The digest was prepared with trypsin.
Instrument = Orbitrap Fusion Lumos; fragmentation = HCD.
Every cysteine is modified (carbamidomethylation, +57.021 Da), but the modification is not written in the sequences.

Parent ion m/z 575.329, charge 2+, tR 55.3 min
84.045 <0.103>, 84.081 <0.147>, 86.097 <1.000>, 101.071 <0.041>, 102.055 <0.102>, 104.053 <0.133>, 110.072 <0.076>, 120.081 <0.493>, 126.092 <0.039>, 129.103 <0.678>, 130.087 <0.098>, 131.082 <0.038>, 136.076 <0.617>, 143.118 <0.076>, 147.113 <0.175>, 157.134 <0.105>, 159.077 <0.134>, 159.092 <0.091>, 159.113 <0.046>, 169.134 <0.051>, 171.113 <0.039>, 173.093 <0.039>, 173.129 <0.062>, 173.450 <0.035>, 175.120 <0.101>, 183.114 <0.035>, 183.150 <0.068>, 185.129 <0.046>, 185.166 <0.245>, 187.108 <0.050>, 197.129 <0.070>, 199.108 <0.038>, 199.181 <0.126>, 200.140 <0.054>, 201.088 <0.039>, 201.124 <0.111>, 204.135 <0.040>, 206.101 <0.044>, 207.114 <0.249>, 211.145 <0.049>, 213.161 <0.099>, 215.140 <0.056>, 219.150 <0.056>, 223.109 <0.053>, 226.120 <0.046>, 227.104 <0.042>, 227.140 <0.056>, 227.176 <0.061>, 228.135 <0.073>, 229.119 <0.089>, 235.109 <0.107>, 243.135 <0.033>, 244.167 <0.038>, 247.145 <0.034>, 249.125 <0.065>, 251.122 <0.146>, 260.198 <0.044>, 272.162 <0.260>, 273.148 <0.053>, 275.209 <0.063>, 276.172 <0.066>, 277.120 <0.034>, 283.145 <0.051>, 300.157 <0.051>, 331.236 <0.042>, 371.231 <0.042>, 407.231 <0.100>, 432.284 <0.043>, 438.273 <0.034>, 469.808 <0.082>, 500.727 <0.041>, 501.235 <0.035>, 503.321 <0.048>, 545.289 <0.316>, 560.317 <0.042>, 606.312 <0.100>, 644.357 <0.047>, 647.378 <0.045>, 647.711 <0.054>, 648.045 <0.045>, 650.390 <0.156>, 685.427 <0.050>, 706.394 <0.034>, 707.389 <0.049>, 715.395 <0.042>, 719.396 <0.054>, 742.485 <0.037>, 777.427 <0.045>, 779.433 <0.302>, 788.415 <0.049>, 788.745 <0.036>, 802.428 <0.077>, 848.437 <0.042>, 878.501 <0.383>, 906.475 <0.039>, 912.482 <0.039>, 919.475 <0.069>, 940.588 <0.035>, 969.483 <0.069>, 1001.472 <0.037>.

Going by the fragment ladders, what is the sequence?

With a charge of 2+, the precursor at m/z 575.329 amounts to 1148.643 Da as a neutral molecule.

y ladder from the C-terminus, baseline water + proton = 19.018:
y1 147.113: +128.095 = K
y2 260.198: +113.085 = L/I
y3 331.236: +71.038 = A
y4 432.284: +101.048 = T
y5 503.321: +71.037 = A
y6 650.390: +147.069 = F
y7 779.433: +129.043 = E
y8 878.501: +99.068 = V
Difference between MH+ and the last y ion: 271.15 = an unresolved gap

b-ion ladder, read starting at the N-terminus, from a single proton (1.007):
b2 159.077: +158.070 = tentatively A + S, or G + T, order unknown
b3 272.162: +113.085 = L/I
b4 371.231: +99.069 = V

Putting the steps together: [158.070 Da]LVEFATALK. This is not a full sequence. L = Leu or Ile.

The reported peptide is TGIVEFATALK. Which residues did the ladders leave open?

158.070: TG, 158.069 by calculation
Its calculated mass is 1148.644 Da, and the precursor gives 1148.643.

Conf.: 0.99
Assignments: 147.113 y1; 260.198 y2; 331.236 y3; 432.284 y4; 503.321 y5; 650.390 y6; 779.433 y7; 878.501 y8; 159.077 b2; 272.162 b3; 371.231 b4; 129.103 y1-H2O; 130.087 y1-NH3; 131.082 a2; 244.167 a3; 84.045 Imm-E-H2O; 84.081 Imm-K-NH3; 86.097 Imm-L/I; 102.055 Imm-E; 120.081 Imm-F